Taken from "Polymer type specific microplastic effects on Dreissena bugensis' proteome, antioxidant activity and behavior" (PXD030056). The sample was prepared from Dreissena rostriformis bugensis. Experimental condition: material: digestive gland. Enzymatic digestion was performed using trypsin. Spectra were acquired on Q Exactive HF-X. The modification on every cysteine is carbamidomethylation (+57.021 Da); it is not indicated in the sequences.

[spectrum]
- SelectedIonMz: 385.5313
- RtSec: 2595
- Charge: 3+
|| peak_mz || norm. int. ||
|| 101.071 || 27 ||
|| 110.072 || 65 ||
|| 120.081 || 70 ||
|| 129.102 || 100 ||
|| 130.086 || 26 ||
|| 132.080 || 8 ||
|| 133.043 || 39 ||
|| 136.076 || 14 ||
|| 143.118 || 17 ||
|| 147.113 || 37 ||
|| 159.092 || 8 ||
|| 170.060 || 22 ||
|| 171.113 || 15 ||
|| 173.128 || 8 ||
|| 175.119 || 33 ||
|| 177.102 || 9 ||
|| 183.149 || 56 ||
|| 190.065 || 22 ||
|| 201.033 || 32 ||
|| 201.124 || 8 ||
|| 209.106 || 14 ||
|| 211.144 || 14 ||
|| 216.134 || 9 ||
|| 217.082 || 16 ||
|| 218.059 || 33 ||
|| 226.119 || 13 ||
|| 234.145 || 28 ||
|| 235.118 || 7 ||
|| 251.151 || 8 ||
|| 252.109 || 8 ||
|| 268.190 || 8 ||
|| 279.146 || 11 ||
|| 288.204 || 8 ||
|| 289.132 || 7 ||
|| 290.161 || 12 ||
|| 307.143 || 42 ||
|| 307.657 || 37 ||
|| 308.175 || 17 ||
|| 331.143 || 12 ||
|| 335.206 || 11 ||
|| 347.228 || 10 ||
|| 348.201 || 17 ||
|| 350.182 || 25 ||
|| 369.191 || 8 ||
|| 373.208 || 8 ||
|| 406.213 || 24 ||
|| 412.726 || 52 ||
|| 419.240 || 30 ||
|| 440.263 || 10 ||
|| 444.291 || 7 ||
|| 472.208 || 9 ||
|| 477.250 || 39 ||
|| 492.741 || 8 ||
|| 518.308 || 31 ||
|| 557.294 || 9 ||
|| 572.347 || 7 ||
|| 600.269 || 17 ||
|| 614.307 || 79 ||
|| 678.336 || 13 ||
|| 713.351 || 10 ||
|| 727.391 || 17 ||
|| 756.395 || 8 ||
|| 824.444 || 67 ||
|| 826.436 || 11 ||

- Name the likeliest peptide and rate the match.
  LGCPIHAVCK
Chance of being right: 99%
Not ruled out: none in contention

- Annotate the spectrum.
  imm H: 110.072
y1-H2O: 129.102
y1-NH3: 130.086
imm C(cam): 133.043
a2: 143.118
y1: 147.113
b2: 171.113
y2-H2O: 289.132
y2: 307.143
y5²⁺: 307.657
b3: 331.143
internal PIH: 348.201
y3: 406.213
y7²⁺: 412.726
internal PIHA: 419.240
y4: 477.250
y8²⁺: 492.741
internal PIHAV: 518.308
y5: 614.307
b6: 678.336
y6: 727.391
y7: 824.444

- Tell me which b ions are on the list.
  b2, b3 and b6.